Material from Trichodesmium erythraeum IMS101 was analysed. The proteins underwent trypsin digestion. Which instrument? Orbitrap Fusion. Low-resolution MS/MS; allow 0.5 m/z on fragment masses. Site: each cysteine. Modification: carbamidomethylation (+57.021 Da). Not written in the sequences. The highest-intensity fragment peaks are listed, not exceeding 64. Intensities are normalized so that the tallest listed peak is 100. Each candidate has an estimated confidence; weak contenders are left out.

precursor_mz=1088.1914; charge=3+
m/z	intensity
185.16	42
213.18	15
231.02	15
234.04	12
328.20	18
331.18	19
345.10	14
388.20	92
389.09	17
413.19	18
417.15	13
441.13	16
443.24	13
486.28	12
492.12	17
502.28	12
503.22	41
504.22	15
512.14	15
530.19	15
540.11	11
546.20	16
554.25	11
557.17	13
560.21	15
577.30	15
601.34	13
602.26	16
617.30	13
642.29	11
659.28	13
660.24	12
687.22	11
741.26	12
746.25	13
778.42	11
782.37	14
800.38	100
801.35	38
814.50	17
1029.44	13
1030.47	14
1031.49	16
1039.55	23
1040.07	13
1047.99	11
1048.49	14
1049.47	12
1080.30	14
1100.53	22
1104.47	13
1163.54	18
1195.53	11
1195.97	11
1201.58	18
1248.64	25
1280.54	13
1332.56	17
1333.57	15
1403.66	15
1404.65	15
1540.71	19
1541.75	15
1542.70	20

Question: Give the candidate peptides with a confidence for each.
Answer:
- VIDDNFGLTEGLM(+15.99)TTVHAMTATQPTVDGPSK: 98%

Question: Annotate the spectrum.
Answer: a2 = 185.16; b2 = 213.18; y2 = 234.04; b3 = 328.20; y3 = 331.18; y4 = 388.20; y4 iso1 = 389.09; b4 = 443.24; y5 = 503.22; y5 iso1 = 504.22; b5 = 557.17; y12++ = 601.34; y6 = 602.26; y8-H2O = 782.37; y8 = 800.38; y8 iso1 = 801.35; y10 = 1029.44; b19++ = 1031.49; y21++ = 1080.30; y11 = 1100.53; b10 = 1104.47; y23++ = 1195.53; y12 = 1201.58; b24++ or y25++ = 1280.54; y13 = 1332.56; y13 iso1 = 1333.57; y14 = 1403.66; y15 = 1540.71; y15 iso1 = 1541.75

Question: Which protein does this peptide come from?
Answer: Glyceraldehyde-3-phosphate dehydrogenase (Tery_2881, Q110M1), residues 166 to 196.

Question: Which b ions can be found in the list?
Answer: b2, b3, b4, b5, b10 and b19.